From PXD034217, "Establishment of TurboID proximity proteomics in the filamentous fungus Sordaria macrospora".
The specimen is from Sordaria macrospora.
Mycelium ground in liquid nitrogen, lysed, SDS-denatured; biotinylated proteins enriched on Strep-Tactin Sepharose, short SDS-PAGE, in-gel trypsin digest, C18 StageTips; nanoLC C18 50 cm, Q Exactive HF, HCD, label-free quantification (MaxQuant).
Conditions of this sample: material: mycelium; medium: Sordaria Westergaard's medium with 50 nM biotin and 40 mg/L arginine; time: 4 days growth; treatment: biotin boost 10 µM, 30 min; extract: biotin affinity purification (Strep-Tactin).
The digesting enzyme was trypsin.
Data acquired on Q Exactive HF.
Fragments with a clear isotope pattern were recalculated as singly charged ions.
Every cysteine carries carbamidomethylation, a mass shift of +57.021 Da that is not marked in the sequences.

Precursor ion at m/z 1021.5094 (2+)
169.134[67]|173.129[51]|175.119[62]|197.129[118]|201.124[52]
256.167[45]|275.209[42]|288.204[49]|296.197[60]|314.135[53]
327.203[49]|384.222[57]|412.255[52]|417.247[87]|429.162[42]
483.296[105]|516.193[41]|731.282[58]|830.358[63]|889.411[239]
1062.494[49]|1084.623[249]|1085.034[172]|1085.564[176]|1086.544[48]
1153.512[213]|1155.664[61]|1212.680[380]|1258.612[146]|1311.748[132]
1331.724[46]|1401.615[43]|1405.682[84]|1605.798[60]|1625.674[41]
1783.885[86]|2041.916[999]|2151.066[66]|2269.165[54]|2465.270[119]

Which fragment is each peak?
- 175.119: y1 +R
- 288.204: y2 +L
- 417.247: y3 +E
- 1084.623: y10
- 1155.664: y11 +A
- 1212.680: y12 +G
- 1311.748: y13 +V
- 314.135: b3 +DPT
- 429.162: b4 +D
- 516.193: b5 +S
- 731.282: b7 +SQ
- 830.358: b8 +V

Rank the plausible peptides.
1) DPTDSSQVGAPMAGVLVELR - high